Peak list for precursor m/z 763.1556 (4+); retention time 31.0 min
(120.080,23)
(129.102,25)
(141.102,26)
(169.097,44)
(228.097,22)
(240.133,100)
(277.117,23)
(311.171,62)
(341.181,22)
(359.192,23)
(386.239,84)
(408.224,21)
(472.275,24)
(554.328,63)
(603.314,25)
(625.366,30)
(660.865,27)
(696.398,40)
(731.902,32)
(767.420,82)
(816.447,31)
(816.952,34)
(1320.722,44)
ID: TGSLIMIFEVEGAAPAAAPAKQEAAAPAPAAK
Probability correct: 0.90
Also possible: nothing close
Theoretical neutral mass: 3048.5954 Da; Precursor error: -0.7 ppm; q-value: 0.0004; Species: Escherichia coli; Observed mass: 3048.593 Da
Identified fragments:
* 240.13 = int AAP
* 386.24 = y4
* 767.42 = y17²⁺
* 554.33 = y6
* 311.17 = int AAPA
* 169.10 = int AP
* 1320.72 = y14
* 696.40 = y8
* 731.90 = y16²⁺
* 625.37 = y7
* 660.87 = y14²⁺
* 141.10 = int AP-CO
* 603.31 = b6
* 129.10 = y1-H2O
* 472.28 = b5
* 120.08 = imm F
* 359.19 = b4
* 277.12 = int FE
* 341.18 = b4-H2O
* 228.10 = b3-H2O
* 408.22 = int PAAAP

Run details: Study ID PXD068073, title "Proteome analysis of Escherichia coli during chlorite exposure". Taxonomy: Escherichia coli. Escherichia coli Spy chaperone was purified and analysed by mass spectrometry for methionine oxidation. Purified Spy was left untreated, oxidised in vitro with H2O2, or oxidised and then treated with MsrP. The design tests whether MsrP reduces Spy methionine sulfoxide. The digestion used trypsin. The mass spectrometer used for acquisition was Orbitrap Astral.